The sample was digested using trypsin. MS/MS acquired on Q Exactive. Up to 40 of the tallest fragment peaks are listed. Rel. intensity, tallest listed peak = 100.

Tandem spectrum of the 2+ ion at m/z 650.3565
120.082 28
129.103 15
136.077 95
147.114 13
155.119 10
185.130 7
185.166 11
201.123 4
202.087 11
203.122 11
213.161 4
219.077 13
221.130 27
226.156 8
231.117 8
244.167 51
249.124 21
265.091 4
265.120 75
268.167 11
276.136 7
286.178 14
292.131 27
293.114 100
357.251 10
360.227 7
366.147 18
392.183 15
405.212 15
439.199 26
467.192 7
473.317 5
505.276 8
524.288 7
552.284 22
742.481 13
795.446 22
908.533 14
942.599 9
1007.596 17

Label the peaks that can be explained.
| m/z | ion |
|---|---|
| 147.11 | y1 |
| 244.17 | y2 |
| 357.25 | y3 |
| 795.45 | y6 |
| 908.53 | y7 |
| 1007.60 | y8 |
| 293.11 | b2 |
| 392.18 | b3 |
| 129.10 | y1-H2O |
| 226.16 | y2-H2O |
| 265.12 | a2 |
| 185.17 | internal-VI-CO |
| 213.16 | internal-VI |
| 276.14 | internal-QF |
| 292.13 | internal-YQ |
| 405.21 | internal-IYQ |
| 439.20 | internal-YQF |
| 552.28 | internal-IYQF |
| 120.08 | imm F |
| 136.08 | imm Y |

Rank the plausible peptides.
YEVIYQFIPK
Assignment confidence: 0.99
Alternatives: nothing close

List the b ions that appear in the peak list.
b2 and b3.

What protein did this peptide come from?
(thale cress) hypothetical protein (AT9943_LOCUS1287, A0A7G2DQT2), residues 121 to 130; the same sequence is also encoded elsewhere (other genes: 2).

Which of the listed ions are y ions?
y1, y2, y3, y6, y7 and y8.